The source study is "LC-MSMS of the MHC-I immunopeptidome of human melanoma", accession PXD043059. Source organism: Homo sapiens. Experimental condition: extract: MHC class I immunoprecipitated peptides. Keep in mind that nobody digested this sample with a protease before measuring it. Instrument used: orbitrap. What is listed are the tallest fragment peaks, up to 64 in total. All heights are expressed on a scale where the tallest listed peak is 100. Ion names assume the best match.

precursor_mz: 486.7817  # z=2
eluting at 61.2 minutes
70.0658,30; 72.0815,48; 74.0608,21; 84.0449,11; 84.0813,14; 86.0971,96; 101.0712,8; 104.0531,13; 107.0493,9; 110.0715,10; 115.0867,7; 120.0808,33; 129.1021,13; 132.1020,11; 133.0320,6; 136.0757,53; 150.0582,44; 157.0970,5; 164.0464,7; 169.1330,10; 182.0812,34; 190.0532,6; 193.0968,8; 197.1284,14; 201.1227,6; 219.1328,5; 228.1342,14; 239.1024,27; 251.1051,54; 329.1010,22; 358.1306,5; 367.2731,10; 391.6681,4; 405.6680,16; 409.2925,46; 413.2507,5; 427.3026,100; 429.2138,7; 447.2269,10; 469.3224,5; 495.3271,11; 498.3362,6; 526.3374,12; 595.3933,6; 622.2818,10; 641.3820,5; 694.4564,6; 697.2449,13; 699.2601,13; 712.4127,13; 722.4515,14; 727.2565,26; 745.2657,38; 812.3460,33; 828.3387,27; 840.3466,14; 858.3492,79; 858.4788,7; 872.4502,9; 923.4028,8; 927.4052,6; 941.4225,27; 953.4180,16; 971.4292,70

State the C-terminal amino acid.
M = methionine.

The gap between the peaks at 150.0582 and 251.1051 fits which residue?
Between the peaks lies a gap of 101.0469, matching threonine (T), for which the residue mass is 101.0477.

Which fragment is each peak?
150.0582 -> y1, 251.1051 -> y2, 447.2269 -> y4, 228.1342 -> b2, 413.2507 -> b4, 526.3374 -> b5, 722.4515 -> b7, 429.2138 -> y4-H2O, 498.3362 -> a5, 694.4564 -> a7, 70.0658 -> immonium P, 72.0815 -> immonium V, 74.0608 -> immonium T, 84.0449 -> immonium Q-NH3, 84.0813 -> immonium K-NH3, 86.0971 -> immonium L/I, 101.0712 -> immonium Q, 104.0531 -> immonium M

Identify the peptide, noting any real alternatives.
  VQKGIPVTM	99%

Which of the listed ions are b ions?
b2, b4, b5 and b7.

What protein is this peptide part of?
E3 ubiquitin-protein ligase RNF149 (RNF149, Q8NC42), residues 175 to 183.

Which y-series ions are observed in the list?
y1, y2 and y4.

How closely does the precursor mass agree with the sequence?
m/z (calc) = 486.7810; error = +1.5 ppm.